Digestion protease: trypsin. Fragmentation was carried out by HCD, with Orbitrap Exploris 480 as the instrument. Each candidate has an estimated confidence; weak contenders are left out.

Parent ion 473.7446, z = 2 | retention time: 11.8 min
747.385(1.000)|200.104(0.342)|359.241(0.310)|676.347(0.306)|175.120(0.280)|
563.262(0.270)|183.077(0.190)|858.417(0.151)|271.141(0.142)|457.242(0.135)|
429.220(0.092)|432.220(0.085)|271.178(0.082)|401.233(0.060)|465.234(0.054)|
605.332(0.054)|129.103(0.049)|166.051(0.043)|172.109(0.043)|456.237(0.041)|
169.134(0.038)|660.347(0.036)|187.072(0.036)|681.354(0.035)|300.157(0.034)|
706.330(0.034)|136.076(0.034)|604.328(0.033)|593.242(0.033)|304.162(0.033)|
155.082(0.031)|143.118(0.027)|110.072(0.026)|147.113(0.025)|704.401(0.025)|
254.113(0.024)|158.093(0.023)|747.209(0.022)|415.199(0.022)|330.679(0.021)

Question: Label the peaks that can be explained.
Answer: {"y1 +R": 175.120, "y2 +E": 304.162, "y3 +Q": 432.220, "y4 +M": 563.262, "y5 +L": 676.347, "y6 +A": 747.385, "b2 +AQ": 200.104, "b3 +A": 271.141, "y1-NH3": 158.093, "y3-NH3": 415.199, "y7-NH3": 858.417, "y7-H2O++": 429.220, "b2-NH3": 183.077, "b3-NH3": 254.113, "a2": 172.109, "precursor-NH3++": 465.234}

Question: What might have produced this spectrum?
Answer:
- AQALMQER (prob. 0.99)

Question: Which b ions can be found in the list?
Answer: b2 and b3.

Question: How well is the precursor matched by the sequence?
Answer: m/z calculated: 473.7424. Resulting error: +4.7 ppm.

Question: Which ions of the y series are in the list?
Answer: y1, y2, y3, y4, y5 and y6.

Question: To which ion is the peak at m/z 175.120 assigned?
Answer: At m/z 175.120 the ion is y1, which denotes the last residue (R), charge 1+.